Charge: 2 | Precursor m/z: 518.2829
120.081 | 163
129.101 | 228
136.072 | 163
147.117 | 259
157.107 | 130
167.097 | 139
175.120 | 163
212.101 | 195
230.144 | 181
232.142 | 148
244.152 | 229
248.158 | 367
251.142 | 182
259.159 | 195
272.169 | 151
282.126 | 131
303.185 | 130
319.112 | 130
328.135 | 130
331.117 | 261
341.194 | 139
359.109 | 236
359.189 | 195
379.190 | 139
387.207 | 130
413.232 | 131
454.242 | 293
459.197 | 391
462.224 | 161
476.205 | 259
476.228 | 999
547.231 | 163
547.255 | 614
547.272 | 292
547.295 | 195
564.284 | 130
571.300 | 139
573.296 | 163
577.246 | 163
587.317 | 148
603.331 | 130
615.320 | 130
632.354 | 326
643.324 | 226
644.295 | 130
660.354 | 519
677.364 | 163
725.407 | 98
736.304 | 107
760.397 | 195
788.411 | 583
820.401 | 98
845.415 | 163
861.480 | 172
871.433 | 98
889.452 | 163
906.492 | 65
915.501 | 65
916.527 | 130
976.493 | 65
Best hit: RFGDAIQTK
Probability: 98%
Could also be: n/a
Modifications: none
Elemental formula: C45H74N14O14
Monoisotopic mass: 1034.5509 Da
Intensity explained: 39%
Bonds covered: 5 of 8
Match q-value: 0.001
Protein: Golgb1 protein (Golgb1, B2RWW2)
Location: 2202-2210
Neutral mass: 1034.551 Da
Residues whose order the peaks leave open: R1-D4
Peak labels:
120.081 → imm(F)
129.101 → y1-H2O
248.158 → y2
359.189 → y3-NH3
459.197 → b4-NH3
476.228 → b4
547.255 → b5
632.354 → a6
643.324 → b6-NH3
660.354 → b6
788.411 → b7
871.433 → b8-H2O
889.452 → b8

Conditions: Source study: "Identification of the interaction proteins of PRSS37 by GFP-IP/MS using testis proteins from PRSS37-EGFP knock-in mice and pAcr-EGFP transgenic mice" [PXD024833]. The sample under study is from Mus musculus. Recorded for this sample: material: testis; genotype: PRSS37-EGFP knock-in heterozygous; extract: anti-GFP immunoprecipitation. For digestion, trypsin was used. Run on TripleTOF 5600.